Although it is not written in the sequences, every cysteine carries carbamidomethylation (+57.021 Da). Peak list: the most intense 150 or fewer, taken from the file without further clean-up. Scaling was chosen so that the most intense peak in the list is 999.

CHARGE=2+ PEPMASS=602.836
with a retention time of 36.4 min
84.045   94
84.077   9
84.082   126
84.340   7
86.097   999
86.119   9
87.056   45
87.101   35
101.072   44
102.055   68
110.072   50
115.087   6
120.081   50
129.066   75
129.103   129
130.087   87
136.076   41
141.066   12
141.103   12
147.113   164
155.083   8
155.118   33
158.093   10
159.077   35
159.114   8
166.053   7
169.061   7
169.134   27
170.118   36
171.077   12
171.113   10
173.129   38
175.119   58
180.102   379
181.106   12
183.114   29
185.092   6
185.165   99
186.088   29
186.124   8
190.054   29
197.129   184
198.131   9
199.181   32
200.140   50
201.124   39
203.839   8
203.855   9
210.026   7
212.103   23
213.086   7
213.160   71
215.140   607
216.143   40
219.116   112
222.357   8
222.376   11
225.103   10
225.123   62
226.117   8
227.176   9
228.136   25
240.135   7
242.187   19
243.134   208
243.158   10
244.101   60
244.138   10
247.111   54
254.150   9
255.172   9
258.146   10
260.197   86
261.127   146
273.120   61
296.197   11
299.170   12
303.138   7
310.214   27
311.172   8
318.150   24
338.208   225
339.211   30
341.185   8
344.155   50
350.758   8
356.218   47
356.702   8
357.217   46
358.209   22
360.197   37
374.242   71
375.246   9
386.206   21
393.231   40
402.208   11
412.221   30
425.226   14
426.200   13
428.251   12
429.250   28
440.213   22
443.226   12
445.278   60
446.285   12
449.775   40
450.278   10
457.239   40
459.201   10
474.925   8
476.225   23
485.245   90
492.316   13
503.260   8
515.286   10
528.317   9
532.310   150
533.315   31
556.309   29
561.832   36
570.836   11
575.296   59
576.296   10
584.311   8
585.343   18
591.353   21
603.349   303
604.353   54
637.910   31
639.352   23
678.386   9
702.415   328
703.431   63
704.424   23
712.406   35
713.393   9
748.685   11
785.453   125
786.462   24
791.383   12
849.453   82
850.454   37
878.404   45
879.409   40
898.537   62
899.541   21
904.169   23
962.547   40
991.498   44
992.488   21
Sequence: EILM[+15.9949]VASANIK
P(correct): 99%
Molecular formula: C52H93N13O17S; Intensity explained: 63%; Cleavages seen: 8 of 10; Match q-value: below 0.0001; Protein's organism: Homo sapiens; Precursor neutral mass: 1203.657 Da; Stretches of unproven order: E1-I2, V5-A6
Annotated peaks:
  84.045 immonium E-18
  84.082 immonium K-17
  86.097 immonium L/I
  87.056 immonium N
  87.101 immonium L/I iso1
  102.055 a1
  129.103 y1-18
  130.087 y1-17
  141.066 internal AS-18
  147.113 y1
  158.093 internal AN-28
  159.077 internal AS
  171.113 internal VA
  186.088 internal AN
  199.181 internal IL-28
  200.140 internal NI-28
  215.140 a2
  216.143 a2 iso1
  219.116 internal M[+15.9949]V-28
  225.123 b2-18
  227.176 internal IL
  228.136 internal NI
  242.187 y2-18
  243.134 b2
  244.138 b2 iso1
  247.111 internal M[+15.9949]V
  258.146 y5-17^2+
  260.197 y2
  261.127 internal LM[+15.9949]
  273.120 internal SAN
  299.170 internal ANI
  318.150 internal M[+15.9949]VA
  338.208 b3-18
  339.211 b3-18 iso1
  344.155 internal ASAN
  356.218 b3
  360.197 internal LM[+15.9949]V
  374.242 y3
  375.246 y3 iso1
  386.206 internal SANI
  393.231 y8-64^2+
  425.226 y8^2+
  428.251 y4-17
  445.278 y4
  446.285 y4 iso1
  485.245 b4-18
  515.286 y5-17
  532.310 y5
  533.315 y5 iso1
  570.836 parent-64^2+
  584.311 b5-18
  585.343 y6-18
  702.415 y7
  785.453 y8-64
  786.462 y8-64 iso1
  849.453 y8
  850.454 y8 iso1
  898.537 y9-64
  899.541 y9-64 iso1

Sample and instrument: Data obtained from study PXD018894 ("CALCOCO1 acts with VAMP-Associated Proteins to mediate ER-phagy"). The biological source of the sample is Homo sapiens. Proteolysis was carried out with trypsin. The instrument was Q Exactive, and the fragmentation method was HCD.